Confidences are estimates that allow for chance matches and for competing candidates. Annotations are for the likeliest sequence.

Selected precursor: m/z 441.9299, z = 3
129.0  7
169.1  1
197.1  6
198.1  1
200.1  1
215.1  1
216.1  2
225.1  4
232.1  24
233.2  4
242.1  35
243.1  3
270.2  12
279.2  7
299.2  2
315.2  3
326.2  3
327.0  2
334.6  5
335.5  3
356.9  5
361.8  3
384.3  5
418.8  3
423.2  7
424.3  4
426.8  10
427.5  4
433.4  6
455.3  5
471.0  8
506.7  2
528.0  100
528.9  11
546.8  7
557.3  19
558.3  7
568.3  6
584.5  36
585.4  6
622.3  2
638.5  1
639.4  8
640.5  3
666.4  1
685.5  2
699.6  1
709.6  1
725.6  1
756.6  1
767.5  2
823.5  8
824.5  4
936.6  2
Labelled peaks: y2 +GR 232.1, y5 +PID 557.3, y5++ 279.2, y6 +K 685.5, y7 +A 756.6, y9++ +AL 471.0, y10++ +N 528.0, y11++ +I 584.5, b2 +[+57.0215]-VI 270.2, b4 +NA 455.3, b5 +L 568.3, b6 +A 639.4, b7 +K 767.5, b10++ +PID 546.8, a2 242.1, y5 M+1 558.3, b6 M+1 640.5
Call: [+57.0215]-VINALAKPIDGR - 0.80
Precursor neutral mass: 1322.768 Da

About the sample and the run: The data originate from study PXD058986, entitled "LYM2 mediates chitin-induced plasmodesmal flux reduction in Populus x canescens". Taxon: Populus tremula x Populus alba. Conditions of this sample: strain: INRA 717-1B4; material: leaf; extract: chitin bead affinity pull-down, SDS-PAGE gel slice in-gel tryptic digest. The enzyme used for digestion was trypsin. Spectra from LTQ Orbitrap Velos. Fragment tolerance: 0.5 m/z.